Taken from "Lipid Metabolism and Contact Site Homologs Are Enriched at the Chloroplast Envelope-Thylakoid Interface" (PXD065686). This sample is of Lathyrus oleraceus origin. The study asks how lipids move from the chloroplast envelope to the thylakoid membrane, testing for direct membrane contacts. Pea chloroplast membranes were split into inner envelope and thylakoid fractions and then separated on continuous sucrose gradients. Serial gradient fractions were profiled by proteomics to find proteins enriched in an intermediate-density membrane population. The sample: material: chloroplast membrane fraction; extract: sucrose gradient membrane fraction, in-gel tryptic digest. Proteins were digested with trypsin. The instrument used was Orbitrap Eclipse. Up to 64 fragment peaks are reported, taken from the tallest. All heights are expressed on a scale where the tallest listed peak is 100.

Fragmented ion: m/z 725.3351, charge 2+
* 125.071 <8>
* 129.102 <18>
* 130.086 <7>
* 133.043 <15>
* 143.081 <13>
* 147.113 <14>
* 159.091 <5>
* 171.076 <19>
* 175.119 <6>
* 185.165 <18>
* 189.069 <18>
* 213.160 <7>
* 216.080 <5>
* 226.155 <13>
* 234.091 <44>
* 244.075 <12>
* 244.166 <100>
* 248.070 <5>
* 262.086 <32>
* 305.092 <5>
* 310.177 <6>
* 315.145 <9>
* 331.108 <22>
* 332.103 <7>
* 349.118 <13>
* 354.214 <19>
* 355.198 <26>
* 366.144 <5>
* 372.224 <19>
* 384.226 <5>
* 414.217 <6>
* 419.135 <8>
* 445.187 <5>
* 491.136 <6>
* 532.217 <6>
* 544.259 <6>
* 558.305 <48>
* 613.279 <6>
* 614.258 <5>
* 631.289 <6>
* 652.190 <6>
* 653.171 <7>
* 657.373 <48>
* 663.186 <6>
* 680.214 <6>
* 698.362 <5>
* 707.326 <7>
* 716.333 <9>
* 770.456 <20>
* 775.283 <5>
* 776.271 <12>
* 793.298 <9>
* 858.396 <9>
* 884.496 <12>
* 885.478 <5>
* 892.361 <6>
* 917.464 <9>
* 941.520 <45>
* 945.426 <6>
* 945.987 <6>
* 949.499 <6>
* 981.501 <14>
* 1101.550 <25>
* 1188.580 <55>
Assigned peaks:
147.113,y1 +K
244.166,y2 +P
372.224,y3 +Q
558.305,y4 +W
657.373,y5 +V
770.456,y6 +I
884.496,y7 +N
941.520,y8 +G
1101.550,y9 +C[Carbamidomethyl]
1188.580,y10 +S
262.086,b2 +C[Carbamidomethyl]T
349.118,b3 +S
680.214,b6 +C[Carbamidomethyl]GN
793.298,b7 +I
892.361,b8 +V
129.102,y1-H2O
130.086,y1-NH3
226.155,y2-H2O
354.214,y3-H2O
355.198,y3-NH3
244.075,b2-H2O
331.108,b3-H2O
491.136,b4-H2O
663.186,b6-NH3
775.283,b7-H2O
776.271,b7-NH3
133.043,a1
234.091,a2
716.333,prec-H2O^2+
185.165,internal-IV-CO
213.160,internal-IV
248.070,internal-SC[Carbamidomethyl]
305.092,internal-SC[Carbamidomethyl]G
315.145,internal-WQ
332.103,internal-C[Carbamidomethyl]GN
384.226,internal-GNIV
414.217,internal-VWQ
419.135,internal-SC[Carbamidomethyl]GN
445.187,internal-C[Carbamidomethyl]GNI
159.091,imm(W)
Possible peptides:
- C[Carbamidomethyl]TSC[Carbamidomethyl]GNIVWQPK [99%]
Formula: C61H96N18O19S2; Theoretical neutral mass: 1448.6541 Da; Precursor error: +1.1 ppm; Intensity explained: 80%; Bonds covered: 10 of 11; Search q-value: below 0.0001; Protein match: Uncharacterized protein (KIW84_074711, A0A9D4VRY9); Organism: Pisum sativum; Measured neutral mass: 1448.656 Da